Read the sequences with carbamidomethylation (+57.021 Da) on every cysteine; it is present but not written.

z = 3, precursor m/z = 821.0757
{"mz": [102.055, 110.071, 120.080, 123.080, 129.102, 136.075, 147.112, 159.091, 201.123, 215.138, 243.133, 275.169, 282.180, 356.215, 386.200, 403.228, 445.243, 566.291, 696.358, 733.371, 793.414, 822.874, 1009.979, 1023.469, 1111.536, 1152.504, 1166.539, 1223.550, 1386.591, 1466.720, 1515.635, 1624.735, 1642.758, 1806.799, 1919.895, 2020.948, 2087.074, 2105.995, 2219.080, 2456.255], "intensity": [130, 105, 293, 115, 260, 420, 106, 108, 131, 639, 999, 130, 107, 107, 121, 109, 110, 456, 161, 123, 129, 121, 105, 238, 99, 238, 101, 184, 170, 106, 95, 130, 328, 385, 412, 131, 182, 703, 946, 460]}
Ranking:
1. LELSVLYKEYAEDDNIYQQK | 0.99
Modified residues: none
Theoretical neutral mass: 2460.2060 Da
Precursor error: -0.3 ppm
Intensity explained: 72%
Bonds covered: 15 of 19
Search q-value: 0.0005
Measured neutral mass: 2460.205 Da
Order not fixed by the main ion series: L1-E2, Y7-K8, N15-I16
Labelled peaks: {"b2": 243.13, "y18": 2219.08, "y17": 2106.00, "a2": 215.14, "y4": 566.29, "immonium Y": 136.08, "y15": 1919.90, "y14": 1806.80, "y1-H2O": 129.10, "y8": 1023.47, "y9": 1152.50, "y10": 1223.55, "y11": 1386.59, "int(LS)": 201.12, "y2": 275.17, "immonium E": 102.06, "y6": 793.41, "y3-NH3": 386.20, "y3": 403.23, "b3": 356.22, "y1": 147.11, "y16(2+)": 1009.98, "y12": 1515.64}

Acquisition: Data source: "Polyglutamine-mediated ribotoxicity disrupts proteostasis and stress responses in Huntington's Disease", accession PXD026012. The study's record names Homo sapiens and Mus musculus. Recorded for this sample: method: HCD, Orbitrap MS/MS peak list (MaxQuant). Digestion of the proteins employed trypsin. Peaks come from MaxQuant's processed lists, in which most multiply charged fragments are given as 1+.